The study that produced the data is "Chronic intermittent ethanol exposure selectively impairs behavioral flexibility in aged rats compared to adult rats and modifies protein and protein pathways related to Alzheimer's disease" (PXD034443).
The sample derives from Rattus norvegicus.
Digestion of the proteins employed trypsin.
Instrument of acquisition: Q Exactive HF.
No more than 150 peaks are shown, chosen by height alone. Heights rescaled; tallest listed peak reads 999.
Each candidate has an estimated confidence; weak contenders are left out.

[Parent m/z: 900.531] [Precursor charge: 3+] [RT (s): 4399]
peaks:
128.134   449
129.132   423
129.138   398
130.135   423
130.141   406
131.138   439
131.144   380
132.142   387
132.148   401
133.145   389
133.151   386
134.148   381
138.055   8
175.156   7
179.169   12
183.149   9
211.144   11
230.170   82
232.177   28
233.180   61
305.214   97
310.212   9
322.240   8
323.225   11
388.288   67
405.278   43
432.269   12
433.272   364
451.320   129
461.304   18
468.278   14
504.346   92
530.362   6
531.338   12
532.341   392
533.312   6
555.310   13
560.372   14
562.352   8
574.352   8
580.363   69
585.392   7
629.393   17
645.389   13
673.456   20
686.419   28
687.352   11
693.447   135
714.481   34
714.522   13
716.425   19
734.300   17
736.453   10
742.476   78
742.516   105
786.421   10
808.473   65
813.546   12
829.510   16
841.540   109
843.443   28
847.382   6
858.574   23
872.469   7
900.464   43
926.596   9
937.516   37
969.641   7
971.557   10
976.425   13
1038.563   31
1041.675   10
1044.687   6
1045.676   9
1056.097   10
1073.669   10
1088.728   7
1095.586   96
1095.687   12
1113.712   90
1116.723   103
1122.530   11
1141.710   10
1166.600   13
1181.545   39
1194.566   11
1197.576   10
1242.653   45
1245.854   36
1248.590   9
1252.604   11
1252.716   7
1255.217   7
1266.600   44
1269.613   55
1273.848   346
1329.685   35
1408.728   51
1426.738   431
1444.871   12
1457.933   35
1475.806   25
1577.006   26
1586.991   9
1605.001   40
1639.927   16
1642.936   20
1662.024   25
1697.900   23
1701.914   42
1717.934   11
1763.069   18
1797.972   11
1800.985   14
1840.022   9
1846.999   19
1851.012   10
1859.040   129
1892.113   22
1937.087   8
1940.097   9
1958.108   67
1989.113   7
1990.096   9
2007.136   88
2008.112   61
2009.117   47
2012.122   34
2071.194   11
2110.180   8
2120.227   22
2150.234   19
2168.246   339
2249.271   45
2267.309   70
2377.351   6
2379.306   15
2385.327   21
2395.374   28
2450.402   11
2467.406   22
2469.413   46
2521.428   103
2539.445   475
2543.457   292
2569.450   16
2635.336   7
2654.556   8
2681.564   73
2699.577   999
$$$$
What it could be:
  [TMTpro]-QVPIVK[TMTpro]PSFGTEDLEK[TMTpro] (confidence 99%)
Monoisotopic mass: 2698.5727 Da | Explained intensity: 79% | Backbone bonds with an ion: 15 of 15 | Precursor neutral mass: 2698.571 Da | Residues whose order the peaks leave open: none
Peak assignments:
- 128.134: tag reporter
- 129.132: tag reporter
- 129.138: tag reporter
- 130.135: tag reporter
- 130.141: tag reporter
- 131.138: tag reporter
- 131.144: tag reporter
- 132.142: tag reporter
- 132.148: tag reporter
- 133.145: tag reporter
- 133.151: tag reporter
- 134.148: tag reporter
- 183.149: internal PI-CO
- 211.144: internal PI
- 305.214: tag ion
- 310.212: internal VPI
- 405.278: a1
- 433.272: b1
- 451.320: y1
- 504.346: a2
- 530.362: internal K[TMTpro]P
- 532.341: b2
- 562.352: y2-H2O
- 580.363: y2
- 629.393: b3
- 693.447: y3
- 714.481: a4
- 742.476: b4
- 742.516: internal PIVK[TMTpro]
- 808.473: y4
- 813.546: a5
- 841.540: b5
- 926.596: internal PIVK[TMTpro]PS
- 937.516: y5
- 1038.563: y6
- 1095.586: y7
- 1242.653: y8
- 1245.854: a6
- 1273.848: b6
- 1329.685: y9
- 1408.728: y10-H2O
- 1426.738: y10
- 1457.933: b8
- 1577.006: a9
- 1586.991: b9-H2O
- 1605.001: b9
- 1662.024: b10
- 1763.069: b11
- 1859.040: y11
- 1892.113: b12
- 1940.097: y12-H2O
- 1958.108: y12
- 1989.113: b13-H2O
- 2007.136: b13
- 2071.194: y13
- 2120.227: b14
- 2150.234: y14-H2O
- 2168.246: y14
- 2249.271: b15
- 2267.309: y15
- 2699.577: precursor